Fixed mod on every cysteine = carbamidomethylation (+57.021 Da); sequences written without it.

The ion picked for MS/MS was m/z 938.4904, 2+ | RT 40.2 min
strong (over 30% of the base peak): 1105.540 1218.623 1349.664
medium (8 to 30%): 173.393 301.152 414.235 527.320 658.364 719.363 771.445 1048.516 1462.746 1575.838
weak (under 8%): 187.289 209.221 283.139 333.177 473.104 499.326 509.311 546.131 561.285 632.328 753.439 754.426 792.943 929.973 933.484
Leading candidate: ATQLLMLGDTISAEVADK, probability 99%
PTMs: none
Chemical formula: C80H138N20O29S
Calculated mass: 1874.9659 Da
Error: +0.2 ppm
Matched intensity: 90%
Backbone bonds with an ion: 11 of 17
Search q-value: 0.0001
Protein: 1,2-epoxyphenylacetyl-CoA isomerase (paaG2, A0A0D8FQ71)
Neutral mass: 1874.966 Da
Ion assignments:
ion	m/z
b3-H2O+	283.139
b3+	301.152
y3+	333.177
b4+	414.235
a5+	499.326
b5-H2O+	509.311
b5+	527.320
y5+	561.285
y6+	632.328
b6+	658.364
y7+	719.363
b7-H2O+	753.439
b7-NH3+	754.426
b7+	771.445
precursor-NH3++	929.973
y9+	933.484
y10+	1048.516
y11+	1105.540
y12+	1218.623
y13+	1349.664
y14+	1462.746
y15+	1575.838

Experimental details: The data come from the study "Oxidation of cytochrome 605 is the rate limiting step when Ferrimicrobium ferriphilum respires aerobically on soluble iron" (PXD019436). Species of origin: Ferrimicrobium acidiphilum DSM 19497. The sample: run type: fraction series; strain: DSM 19497; material: cells; fraction: basic reverse phase fraction 11. Digestion was done with trypsin. Acquired on Orbitrap Fusion with HCD.